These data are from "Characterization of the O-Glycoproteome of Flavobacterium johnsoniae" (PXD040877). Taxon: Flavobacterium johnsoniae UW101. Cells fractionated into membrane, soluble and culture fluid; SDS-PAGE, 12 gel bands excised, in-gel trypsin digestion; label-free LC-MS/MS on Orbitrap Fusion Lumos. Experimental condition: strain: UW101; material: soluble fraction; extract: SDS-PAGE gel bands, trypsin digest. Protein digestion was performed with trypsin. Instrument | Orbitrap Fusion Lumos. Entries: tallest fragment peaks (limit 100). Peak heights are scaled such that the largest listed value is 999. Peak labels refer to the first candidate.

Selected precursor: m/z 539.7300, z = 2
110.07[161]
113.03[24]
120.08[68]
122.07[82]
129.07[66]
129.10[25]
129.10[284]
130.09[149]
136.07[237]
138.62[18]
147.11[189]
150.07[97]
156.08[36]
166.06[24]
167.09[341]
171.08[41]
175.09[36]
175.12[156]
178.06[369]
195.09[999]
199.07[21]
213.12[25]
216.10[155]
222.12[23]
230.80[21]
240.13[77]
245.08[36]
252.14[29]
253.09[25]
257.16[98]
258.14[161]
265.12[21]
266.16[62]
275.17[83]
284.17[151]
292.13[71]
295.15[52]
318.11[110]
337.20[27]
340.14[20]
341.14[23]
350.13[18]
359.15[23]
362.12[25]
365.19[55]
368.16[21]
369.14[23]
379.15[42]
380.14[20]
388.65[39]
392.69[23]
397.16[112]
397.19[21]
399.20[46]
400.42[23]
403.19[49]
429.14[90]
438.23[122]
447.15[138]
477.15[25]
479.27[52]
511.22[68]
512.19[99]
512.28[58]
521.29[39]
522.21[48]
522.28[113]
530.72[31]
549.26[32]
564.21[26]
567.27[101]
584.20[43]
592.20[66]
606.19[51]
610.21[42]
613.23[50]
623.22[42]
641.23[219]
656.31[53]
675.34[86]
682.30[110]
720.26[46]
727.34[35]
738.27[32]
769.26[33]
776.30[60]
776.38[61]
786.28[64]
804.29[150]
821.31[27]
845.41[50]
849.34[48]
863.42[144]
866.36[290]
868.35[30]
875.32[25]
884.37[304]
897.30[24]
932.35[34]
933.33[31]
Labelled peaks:
ion	m/z
y1	147.11
y2	275.17
y3	438.23
y4	567.27
y5	682.30
y6	884.37
y7++	511.22
b2	195.09
b3	397.16
b4	512.19
b5	641.23
b6	804.29
b7	932.35
y1-H2O	129.10
y1-NH3	130.09
y2-H2O	257.16
y2-NH3	258.14
y4-H2O	549.26
y6-H2O	866.36
b3-H2O	379.15
b5-H2O	623.22
b6-H2O	786.28
a2	167.09
a5	613.23
a6	776.30
parent-H2O++	530.72
int. DE	245.08
int. YQ	292.13
int. W[+15.9949]D	318.11
int. HW[+15.9949]	340.14
int. W[+15.9949]DE-H2O	429.14
int. W[+15.9949]DE	447.15
int. HW[+15.9949]DE	584.20
int. W[+15.9949]DEY	610.21
immonium H	110.07
immonium Y	136.07
Peptide call: GHW[+15.9949]DEYQK
Conf.: good, 90%
Mods: oxidation on W3 | Elemental formula: C48H63N13O16 | Mass error: -5.7 ppm | Intensity explained: 61% | Bond coverage: 7 of 7 | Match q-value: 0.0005 | From protein: Polyphosphate kinase-2-related domain-containing protein (Fjoh_5030, A5F9T8) | Location: 217-224 | Neutral mass: 1077.445 Da | Residues the ladder does not order: none